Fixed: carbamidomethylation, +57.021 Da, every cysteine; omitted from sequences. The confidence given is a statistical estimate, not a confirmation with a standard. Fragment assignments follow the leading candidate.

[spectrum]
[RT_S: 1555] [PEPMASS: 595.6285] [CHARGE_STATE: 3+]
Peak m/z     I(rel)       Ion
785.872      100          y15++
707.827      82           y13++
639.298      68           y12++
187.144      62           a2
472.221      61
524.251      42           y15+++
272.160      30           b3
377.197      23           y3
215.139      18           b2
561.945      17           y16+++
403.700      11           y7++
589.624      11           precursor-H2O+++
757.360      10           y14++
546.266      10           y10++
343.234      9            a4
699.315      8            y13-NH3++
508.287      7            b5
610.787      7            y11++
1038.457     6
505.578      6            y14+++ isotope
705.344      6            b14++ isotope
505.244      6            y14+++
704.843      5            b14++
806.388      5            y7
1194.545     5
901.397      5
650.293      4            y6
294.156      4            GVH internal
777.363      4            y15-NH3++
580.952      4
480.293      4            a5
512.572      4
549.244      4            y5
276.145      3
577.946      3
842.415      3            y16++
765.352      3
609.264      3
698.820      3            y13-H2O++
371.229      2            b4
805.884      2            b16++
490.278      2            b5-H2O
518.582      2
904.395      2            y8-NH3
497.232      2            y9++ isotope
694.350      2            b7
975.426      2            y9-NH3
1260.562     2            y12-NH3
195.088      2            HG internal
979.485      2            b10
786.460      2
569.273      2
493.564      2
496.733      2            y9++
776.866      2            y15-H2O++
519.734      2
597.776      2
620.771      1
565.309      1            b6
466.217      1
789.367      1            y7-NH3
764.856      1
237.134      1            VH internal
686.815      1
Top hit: TLGVHGEVADRTGDMAR
Conf.: 99%
Formula: C72H121N25O26S | Precursor mass error: +0.1 ppm | Share of listed intensity explained: 84% | Backbone bonds with an ion: 13 of 16 | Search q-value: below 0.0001 | Species: Chaetomium thermophilum | Residues the ladder does not order: A9-D10, G13-D14, M15-A16

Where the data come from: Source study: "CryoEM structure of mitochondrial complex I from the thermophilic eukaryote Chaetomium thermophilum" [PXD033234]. This one is from Thermochaetoides thermophila. The sample: material: purified mitochondrial complex I. Protein digestion was performed with trypsin. Acquired on Orbitrap Fusion Lumos with HCD.